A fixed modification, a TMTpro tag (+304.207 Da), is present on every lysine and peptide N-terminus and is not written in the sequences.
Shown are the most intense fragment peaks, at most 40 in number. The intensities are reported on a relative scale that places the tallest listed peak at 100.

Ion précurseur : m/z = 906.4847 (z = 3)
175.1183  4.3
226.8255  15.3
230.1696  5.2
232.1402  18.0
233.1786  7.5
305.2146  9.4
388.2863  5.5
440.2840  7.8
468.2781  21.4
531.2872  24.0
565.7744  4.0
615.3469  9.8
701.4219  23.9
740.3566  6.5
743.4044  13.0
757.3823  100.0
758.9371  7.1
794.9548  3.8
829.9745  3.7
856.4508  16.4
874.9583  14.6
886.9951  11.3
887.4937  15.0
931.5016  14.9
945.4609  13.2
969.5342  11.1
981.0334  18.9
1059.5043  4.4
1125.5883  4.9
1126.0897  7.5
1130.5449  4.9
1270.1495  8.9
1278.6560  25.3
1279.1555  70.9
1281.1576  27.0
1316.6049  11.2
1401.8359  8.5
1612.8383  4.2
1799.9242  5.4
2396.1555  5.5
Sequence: YFQSDNAADKLVPEGIEGR - very high
PTMs: only the fixed ones | Formula: C108[13C]14H191N27[15N]4O38 | Monoisotopic mass: 2716.4317 Da | Error: +0.2 ppm | Backbone bonds with an ion: 14 of 18 | Measured neutral mass: 2716.432 Da | Residues the ladder does not order: S4-D5, P13-E14, G15-E17
Assignments:
| m/z | ion |
|---|---|
| 175.1183 | y1 |
| 232.1402 | y2 |
| 305.2146 | intact tag |
| 440.2840 | a1 |
| 468.2781 | b1 |
| 531.2872 | y5 |
| 615.3469 | b2 |
| 701.4219 | y10^2 |
| 740.3566 | y7-NH3 |
| 743.4044 | b3 |
| 757.3823 | y7 |
| 758.9371 | y11^2 |
| 829.9745 | y13^2 |
| 856.4508 | y8 |
| 874.9583 | b10^2 |
| 886.9951 | y14^2 |
| 887.4937 | y14^2 iso1 |
| 931.5016 | b11^2 |
| 945.4609 | b5 |
| 969.5342 | y9 |
| 981.0334 | b12^2 |
| 1059.5043 | b6 |
| 1125.5883 | y18^2 |
| 1126.0897 | y18^2 iso1 |
| 1130.5449 | b7 |
| 1316.6049 | b9 |
| 1401.8359 | y10 |

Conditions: The sample was digested using trypsin. Acquisition instrument: Orbitrap Fusion Lumos.